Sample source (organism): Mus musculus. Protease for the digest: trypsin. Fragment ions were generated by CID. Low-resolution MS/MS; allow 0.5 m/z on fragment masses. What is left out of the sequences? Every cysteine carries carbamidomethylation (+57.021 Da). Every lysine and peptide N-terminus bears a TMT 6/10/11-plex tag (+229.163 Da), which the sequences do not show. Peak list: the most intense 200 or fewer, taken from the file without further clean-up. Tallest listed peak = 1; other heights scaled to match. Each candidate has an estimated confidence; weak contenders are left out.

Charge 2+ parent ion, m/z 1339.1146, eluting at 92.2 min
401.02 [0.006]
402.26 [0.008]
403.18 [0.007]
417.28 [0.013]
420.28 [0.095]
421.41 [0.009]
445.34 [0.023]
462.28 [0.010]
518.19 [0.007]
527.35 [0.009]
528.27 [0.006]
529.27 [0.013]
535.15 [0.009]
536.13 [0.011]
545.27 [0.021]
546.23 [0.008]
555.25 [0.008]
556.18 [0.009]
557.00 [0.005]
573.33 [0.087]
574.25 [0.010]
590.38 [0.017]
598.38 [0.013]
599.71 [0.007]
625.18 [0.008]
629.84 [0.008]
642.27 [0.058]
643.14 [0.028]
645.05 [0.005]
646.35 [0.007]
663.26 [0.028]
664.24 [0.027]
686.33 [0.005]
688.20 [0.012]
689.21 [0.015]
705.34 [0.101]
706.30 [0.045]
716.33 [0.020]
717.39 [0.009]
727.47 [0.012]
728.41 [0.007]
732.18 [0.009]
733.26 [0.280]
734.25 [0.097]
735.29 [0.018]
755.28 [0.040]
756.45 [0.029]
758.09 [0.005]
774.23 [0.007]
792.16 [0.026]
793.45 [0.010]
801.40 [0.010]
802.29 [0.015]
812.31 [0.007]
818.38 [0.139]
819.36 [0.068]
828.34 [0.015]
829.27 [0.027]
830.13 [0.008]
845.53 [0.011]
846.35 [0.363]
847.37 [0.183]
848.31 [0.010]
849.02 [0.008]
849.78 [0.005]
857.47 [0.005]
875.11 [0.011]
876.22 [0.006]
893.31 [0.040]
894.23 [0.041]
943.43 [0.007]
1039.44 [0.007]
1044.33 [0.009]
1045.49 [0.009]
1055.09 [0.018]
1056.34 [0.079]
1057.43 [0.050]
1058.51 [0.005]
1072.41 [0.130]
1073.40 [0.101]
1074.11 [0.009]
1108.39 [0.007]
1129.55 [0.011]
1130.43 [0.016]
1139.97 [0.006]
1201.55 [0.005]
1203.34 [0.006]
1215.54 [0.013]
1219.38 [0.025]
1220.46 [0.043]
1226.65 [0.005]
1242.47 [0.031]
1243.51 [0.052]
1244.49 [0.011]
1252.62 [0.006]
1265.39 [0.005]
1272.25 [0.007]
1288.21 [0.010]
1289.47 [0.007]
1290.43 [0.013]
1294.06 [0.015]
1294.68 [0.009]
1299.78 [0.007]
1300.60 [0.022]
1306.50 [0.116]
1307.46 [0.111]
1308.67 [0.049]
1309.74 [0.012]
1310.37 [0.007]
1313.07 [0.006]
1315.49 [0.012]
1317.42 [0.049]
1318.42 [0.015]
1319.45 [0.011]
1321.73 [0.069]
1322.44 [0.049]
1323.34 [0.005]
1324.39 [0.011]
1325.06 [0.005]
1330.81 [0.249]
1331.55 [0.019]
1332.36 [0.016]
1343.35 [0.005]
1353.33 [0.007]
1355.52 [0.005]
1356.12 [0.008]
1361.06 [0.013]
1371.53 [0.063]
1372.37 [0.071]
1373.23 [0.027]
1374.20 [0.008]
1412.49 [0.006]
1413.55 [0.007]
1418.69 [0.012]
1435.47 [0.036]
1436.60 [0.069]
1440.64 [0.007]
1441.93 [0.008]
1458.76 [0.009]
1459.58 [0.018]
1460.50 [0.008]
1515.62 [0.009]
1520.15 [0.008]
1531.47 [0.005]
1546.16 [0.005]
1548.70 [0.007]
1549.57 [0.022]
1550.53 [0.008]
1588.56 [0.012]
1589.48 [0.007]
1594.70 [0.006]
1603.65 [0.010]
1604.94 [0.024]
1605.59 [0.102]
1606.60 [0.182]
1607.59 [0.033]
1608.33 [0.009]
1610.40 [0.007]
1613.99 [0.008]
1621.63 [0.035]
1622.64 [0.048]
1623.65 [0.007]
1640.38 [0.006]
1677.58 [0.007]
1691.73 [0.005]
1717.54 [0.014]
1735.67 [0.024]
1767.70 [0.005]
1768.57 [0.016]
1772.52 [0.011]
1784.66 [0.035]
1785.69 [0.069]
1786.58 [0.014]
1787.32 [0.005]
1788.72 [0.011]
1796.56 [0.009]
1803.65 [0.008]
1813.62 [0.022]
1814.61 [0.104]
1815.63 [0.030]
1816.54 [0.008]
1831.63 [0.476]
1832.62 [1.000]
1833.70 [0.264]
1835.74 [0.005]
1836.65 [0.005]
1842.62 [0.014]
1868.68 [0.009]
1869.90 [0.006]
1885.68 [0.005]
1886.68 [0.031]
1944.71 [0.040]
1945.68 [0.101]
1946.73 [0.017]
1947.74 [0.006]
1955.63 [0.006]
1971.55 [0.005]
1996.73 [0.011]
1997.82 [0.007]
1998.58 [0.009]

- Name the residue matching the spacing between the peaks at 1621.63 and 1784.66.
  Spacing 163.03 -> tyrosine (Y), residue mass 163.06.

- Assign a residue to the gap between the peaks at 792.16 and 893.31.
  The gap is 101.15, which matches threonine (T), residue mass 101.05.

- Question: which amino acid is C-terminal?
  Arginine, written R.

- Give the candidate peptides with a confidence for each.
  NTQCIPEGLESYYTEQDSSAR (0.99)

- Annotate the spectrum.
  420.28 (y4); 421.41 (y4 13C); 445.34 (b2); 545.27 (a3); 573.33 (b3); 574.25 (b3 13C); 663.26 (y6); 705.34 (a4); 733.26 (b4); 734.25 (b4 13C); 792.16 (y7); 818.38 (a5); 829.27 (b5-NH3); 830.13 (b5-NH3 13C); 846.35 (b5); 847.37 (b5 13C); 893.31 (y8); 1056.34 (y9); 1057.43 (y9 13C); 1072.41 (b7); 1073.40 (b7 13C); 1219.38 (y10); 1242.47 (b9); 1306.50 (y11); 1307.46 (y11 13C); 1330.81 (precursor-NH3 2+); 1371.53 (b10); 1435.47 (y12); 1605.59 (y14); 1621.63 (b12); 1784.66 (b13); 1813.62 (y16-H2O); 1814.61 (y16-NH3); 1815.63 (y16-NH3 13C); 1831.63 (y16); 1944.71 (y17)

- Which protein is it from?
  Neuronal vesicle trafficking-associated protein 1 (Nsg1, Q62092), residues 120 to 140.

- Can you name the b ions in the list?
  b2, b3, b4, b5, b7, b9, b10, b12 and b13.

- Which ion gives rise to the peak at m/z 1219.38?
  Peak m/z 1219.38 -> y10: the last 10 residues (YYTEQDSSAR), charge 1+.

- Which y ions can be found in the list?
  y4, y6, y7, y8, y9, y10, y11, y12, y14, y16 and y17.